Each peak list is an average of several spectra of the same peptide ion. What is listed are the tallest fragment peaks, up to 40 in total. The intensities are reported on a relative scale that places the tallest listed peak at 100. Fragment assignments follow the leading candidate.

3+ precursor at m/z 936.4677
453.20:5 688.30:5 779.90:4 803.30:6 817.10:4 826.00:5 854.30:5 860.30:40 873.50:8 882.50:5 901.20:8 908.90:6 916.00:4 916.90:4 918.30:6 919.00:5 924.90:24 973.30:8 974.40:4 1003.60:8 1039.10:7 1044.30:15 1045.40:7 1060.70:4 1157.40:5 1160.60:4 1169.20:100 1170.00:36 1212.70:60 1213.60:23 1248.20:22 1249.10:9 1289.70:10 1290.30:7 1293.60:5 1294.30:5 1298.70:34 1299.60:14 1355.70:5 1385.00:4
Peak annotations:
688.30 y6
803.30 y7
826.00 b15 2+
873.50 b16-H2O 2+
882.50 b16 2+
908.90 b17-H2O 2+
973.30 y9
974.40 y9 13C
1003.60 y18 2+
1039.10 y19 2+
1044.30 y10
1045.40 y10 13C
1157.40 y11
1169.20 y21 2+
1212.70 y22 2+
1248.20 y23 2+
1289.70 y24-H2O 2+
1298.70 y24 2+
1355.70 y25 2+
Proposed sequence: PNTASPYASYLQYGHIAGIDEILEGK
Chance of being right: 98%
Molecular formula: C127H191N31O41
Calculated monoisotopic mass: 2806.3814 Da
Share of listed intensity explained: 59%
Protein: Periplasmic oligopeptide-binding protein OppA (oppA, P23843)
Position in protein: 129-154
Protein's organism: Escherichia coli

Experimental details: Sample organism: Escherichia coli. Ions fragmented via CID. MS2 resolution: low (0.5 m/z tolerance).